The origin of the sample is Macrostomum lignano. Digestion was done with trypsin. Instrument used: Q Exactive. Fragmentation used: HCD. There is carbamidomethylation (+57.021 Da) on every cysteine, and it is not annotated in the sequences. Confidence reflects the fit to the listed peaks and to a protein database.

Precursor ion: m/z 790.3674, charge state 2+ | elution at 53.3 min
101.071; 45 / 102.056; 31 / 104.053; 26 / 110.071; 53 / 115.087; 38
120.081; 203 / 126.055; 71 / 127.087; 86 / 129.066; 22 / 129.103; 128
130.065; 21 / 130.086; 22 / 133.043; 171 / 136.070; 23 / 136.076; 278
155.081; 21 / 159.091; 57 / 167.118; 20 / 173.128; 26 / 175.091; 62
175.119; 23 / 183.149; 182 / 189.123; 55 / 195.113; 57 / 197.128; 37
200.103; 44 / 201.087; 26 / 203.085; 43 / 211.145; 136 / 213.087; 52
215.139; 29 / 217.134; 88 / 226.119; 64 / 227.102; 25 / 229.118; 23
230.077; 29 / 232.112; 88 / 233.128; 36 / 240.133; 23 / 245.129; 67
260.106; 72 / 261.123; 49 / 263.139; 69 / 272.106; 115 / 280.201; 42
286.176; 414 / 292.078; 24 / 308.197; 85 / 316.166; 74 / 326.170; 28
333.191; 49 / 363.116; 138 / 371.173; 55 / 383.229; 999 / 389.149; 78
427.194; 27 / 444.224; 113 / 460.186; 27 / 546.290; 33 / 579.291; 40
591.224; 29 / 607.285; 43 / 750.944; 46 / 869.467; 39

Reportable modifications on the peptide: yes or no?
No, there is none to report.

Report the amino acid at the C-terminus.
G, glycine.

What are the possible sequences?
#1 AMCVEPFAQYPPLG [0.99]

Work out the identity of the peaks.
imm. Q (101.071), imm. E (102.056), imm. M (104.053), imm. F (120.081), imm. C(cam) (133.043), imm. Y (136.076), PP-28 internal (167.118), a2 (175.091), PL-28 internal (183.149), y2 (189.123), PP internal (195.113), AQ internal (200.103), b2 (203.085), PL internal (211.145), PF-28 internal (217.134), EP internal (227.102), VE internal (229.118), CV-28 internal (232.112), YP-28 internal (233.128), PF internal (245.129), CV internal (260.106), YP internal (261.123), y3 (286.176), MC internal (292.078), PPL internal (308.197), PFA internal (316.166), VEP internal (326.170), b3 (363.116), y4 (383.229), CVE internal (389.149), PFAQ internal (444.224), y5 (546.290), b5 (591.224), PFAQY internal (607.285)

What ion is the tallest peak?
m/z 383.229 is labelled y4, which refers to the last 4 residues (PPLG), charge 1+.

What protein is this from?
Elongation factor 1-alpha (A0A1I8GGZ6), residues 416 to 429; number of other genes with the same peptide: 5.